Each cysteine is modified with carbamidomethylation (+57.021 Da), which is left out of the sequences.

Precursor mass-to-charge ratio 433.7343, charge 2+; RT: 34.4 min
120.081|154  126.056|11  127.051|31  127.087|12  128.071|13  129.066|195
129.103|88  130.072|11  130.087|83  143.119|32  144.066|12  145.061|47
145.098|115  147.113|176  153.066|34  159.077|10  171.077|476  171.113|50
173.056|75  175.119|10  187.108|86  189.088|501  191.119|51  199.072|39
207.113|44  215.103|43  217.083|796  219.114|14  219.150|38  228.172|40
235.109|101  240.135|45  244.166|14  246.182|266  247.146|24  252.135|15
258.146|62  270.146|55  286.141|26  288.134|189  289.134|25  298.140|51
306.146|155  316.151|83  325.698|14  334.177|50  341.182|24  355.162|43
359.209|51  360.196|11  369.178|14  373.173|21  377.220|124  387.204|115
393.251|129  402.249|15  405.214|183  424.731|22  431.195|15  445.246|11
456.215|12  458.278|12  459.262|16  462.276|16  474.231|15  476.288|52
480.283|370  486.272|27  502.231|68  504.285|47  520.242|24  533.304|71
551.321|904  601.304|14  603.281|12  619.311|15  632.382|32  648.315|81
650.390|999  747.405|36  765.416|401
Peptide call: TDVASFVK
Probability correct: 0.99
Runners-up: none close
PTMs: none | Chemical formula: C39H63N9O13 | Monoisotopic mass: 865.4545 Da | Precursor error: -0.6 ppm | Matched intensity: 76% | Protein: Dual specificity mitogen-activated protein kinase kinase 6 (MAP2K6, P52564) | Location: 322-329 | Residues the ladder does not order: none
Assignments: [(650.390, "y6"), (551.321, "y5"), (217.083, "b2"), (189.088, "a2"), (765.416, "y7"), (480.283, "y4"), (246.182, "y2"), (288.134, "int ASF-18"), (405.214, "int VASF"), (147.113, "y1"), (306.146, "int ASF"), (120.081, "imm F"), (393.251, "y3"), (235.109, "int SF"), (129.103, "y1-18"), (187.108, "int DV-28"), (130.087, "y1-17"), (316.151, "b3"), (258.146, "int VAS"), (298.140, "b3-18"), (334.177, "int SFV"), (171.113, "int VA"), (240.135, "int VAS-18"), (207.113, "int SF-28"), (215.103, "int DV"), (228.172, "y2-18"), (199.072, "b2-18"), (219.150, "int FV-28"), (747.405, "y7-18"), (143.119, "int VA-28"), (632.382, "y6-18"), (286.141, "int DVA"), (247.146, "int FV"), (424.731, "prec-18^2"), (373.173, "int DVAS"), (462.276, "y4-18"), (369.178, "b4-18"), (325.698, "y6^2"), (603.281, "b6-18"), (456.215, "b5-18"), (159.077, "int AS")]

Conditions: Sample organism: Homo sapiens. Fragmentation used: HCD.